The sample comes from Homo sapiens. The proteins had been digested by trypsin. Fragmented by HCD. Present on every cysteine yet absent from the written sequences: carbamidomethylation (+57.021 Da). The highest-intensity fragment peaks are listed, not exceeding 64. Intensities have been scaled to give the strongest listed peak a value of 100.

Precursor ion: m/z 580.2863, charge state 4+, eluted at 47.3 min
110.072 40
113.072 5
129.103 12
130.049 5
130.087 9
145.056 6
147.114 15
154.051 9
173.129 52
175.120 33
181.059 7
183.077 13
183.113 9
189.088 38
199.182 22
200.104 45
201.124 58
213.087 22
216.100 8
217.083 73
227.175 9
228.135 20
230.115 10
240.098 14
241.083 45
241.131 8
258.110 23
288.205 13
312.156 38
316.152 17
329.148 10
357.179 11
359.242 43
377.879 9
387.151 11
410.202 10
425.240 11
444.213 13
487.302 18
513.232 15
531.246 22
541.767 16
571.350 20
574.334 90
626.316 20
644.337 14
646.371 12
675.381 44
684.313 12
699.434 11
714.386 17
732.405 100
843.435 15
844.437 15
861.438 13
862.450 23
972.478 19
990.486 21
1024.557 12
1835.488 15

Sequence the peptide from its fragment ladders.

The precursor ion (m/z 580.2863, charge 4+) has a neutral mass of 2317.116 Da.

Beginning at water plus a proton (19.018), read the y ions from the C-terminus:
y1 175.120: +156.102 = R
y2 288.205: +113.085 = L/I
y3 359.242: +71.037 = A
y4 487.302: +128.060 = Q
y5 574.334: +87.032 = S
y6 675.381: +101.047 = T
y7 732.405: +57.024 = G
y8 861.438: +129.033 = E
y9 990.486: +129.048 = E
Subtracting the last y ion from MH+: 1327.64 = a gap, left open

The b-ion series, read from the N-terminus, with a start of 1.007 (one proton):
b2 217.083: +216.076 = possibly D + T, or E + S
b3 316.152: +99.069 = V
b4 444.213: +128.061 = Q
b5 531.246: +87.033 = S
b6 644.337: +113.091 = L/I

b 644.337 plus y 990.486 differs from the neutral mass plus two protons by 684.31 = a gap, left open

Partial sequence: [gap 216.076]VQSL[gap 684.31]EEGTSQALR. I and L are not distinguished.

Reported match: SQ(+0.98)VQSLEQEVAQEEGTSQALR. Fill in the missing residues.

Gap 216.076 -> SQ(+0.98) (216.075)
Gap 684.31 -> EQEVAQ (684.308)
Total: 2317.103 Da calculated, 2317.116 Da from the precursor.

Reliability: very strong, 99%
Assignments: y_7 = 732.405; y_5 = 574.334; b_2 = 217.083; internal SL = 201.124; internal SL-CO = 173.129; internal AQ = 200.104; y_6 = 675.381; y_3 = 359.242; a_2 = 189.088; y_1 = 175.120; internal EQ = 258.110; b_5 = 531.246; y_9 = 990.486; internal VQ = 228.135; b_6-H2O = 626.316; y_9-H2O = 972.478; y_4 = 487.302; y_7-H2O = 714.386; b_3 = 316.152; y_8-H2O M+1 = 844.437; b_5-H2O = 513.232; y_8-H2O = 843.435; b_6 = 644.337; internal EQ-H2O = 240.098; y_2 = 288.205; y_8 = 861.438; b_4 = 444.213; internal EQE = 387.151; internal Q(+0.98)VQ = 357.179; internal EQ-CO = 230.115; internal AQE = 329.148; internal SL-H2O = 183.113; internal QS = 216.100